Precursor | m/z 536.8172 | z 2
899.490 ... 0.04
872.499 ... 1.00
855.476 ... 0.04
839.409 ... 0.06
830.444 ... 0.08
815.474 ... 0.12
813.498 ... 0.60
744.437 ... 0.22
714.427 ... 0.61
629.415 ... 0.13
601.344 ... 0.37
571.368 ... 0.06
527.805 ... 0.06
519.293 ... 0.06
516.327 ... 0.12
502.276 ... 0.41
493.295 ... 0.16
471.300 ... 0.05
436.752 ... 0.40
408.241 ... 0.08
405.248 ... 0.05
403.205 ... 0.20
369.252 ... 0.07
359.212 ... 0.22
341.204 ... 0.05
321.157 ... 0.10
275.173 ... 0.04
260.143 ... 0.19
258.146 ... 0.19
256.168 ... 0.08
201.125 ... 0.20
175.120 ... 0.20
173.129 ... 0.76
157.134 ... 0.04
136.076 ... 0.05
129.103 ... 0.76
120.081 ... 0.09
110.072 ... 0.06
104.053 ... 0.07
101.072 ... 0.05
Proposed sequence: MKVLVVGGGGR
Estimated probability: 0.90
Modifications: none; Chemical formula: C46H85N15O12S; Precursor error: -2.3 ppm; Share of listed intensity explained: 39%; Bonds covered: 7 of 10; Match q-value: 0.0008; Measured neutral mass: 1071.620 Da; Residues the ladder does not order: none
Peak annotations: M immonium at 104.053, y1 at 175.120, int VVG at 256.168, b2 at 260.143, b3-H2O at 341.204, b3 at 359.212, int LVVG at 369.252, y5 at 403.205, y10^2+ at 471.300, y6 at 502.276, b5 at 571.368, y7 at 601.344, y8 at 714.427, y9 at 813.498

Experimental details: Organism: Desulfofundulus sp. TPOSR. Proteins were subjected to digestion with trypsin. Mass spectrometer: Orbitrap Exploris 480. Fragmentation method: HCD.